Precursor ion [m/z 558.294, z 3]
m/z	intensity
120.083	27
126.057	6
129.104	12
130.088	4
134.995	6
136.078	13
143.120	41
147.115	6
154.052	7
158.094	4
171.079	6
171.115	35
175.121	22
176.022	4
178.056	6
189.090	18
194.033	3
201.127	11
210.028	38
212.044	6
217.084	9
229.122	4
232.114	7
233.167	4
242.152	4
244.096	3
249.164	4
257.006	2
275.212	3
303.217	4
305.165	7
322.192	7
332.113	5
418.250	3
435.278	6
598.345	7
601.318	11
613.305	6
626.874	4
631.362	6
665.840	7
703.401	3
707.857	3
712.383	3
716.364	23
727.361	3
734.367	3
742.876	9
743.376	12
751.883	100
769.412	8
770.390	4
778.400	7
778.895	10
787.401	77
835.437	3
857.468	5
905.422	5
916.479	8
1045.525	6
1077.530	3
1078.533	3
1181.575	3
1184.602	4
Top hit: VAATEREFGNYLFR
Confidence in the match: 90%
PTMs: none
Chemical formula: C76H113N21O22
Matched intensity: 67%
Backbone bonds with an ion: 13 of 13
Protein: Inactive peptidyl-prolyl cis-trans isomerase FKBP6 (Fkbp6, Q91XW8)
Position in protein: 170-183
Species: Mus musculus
Order not fixed by the main ion series: none
Interpreted peaks: 175.121 -> y1, 322.192 -> y2, 435.278 -> y3, 598.345 -> y4, 712.383 -> y5, 769.412 -> y6, 916.479 -> y7, 1045.525 -> y8, 601.318 -> y9^2, 665.840 -> y10^2, 716.364 -> y11^2, 751.883 -> y12^2, 787.401 -> y13^2, 171.115 -> b2, 242.152 -> b3, 158.094 -> y1-NH3, 305.165 -> y2-NH3, 418.250 -> y3-NH3, 1184.602 -> y9-NH3, 707.857 -> y11-NH3^2, 742.876 -> y12-H2O^2, 743.376 -> y12-NH3^2, 778.400 -> y13-H2O^2, 778.895 -> y13-NH3^2, 143.120 -> a2, 120.083 -> imm. F, 136.078 -> imm. Y

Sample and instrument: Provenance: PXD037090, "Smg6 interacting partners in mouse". The specimen is from Mus musculus. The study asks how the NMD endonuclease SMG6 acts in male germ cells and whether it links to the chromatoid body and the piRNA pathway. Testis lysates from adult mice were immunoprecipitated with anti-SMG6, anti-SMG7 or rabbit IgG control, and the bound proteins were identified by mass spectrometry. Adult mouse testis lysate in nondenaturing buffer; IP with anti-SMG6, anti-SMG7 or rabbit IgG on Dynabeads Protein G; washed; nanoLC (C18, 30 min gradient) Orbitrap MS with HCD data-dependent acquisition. The sample: material: testis lysate; treatment: immunoprecipitation with anti-SMG7. Enzyme: trypsin. MS instrument: LTQ Orbitrap Elite | fragmentation: HCD.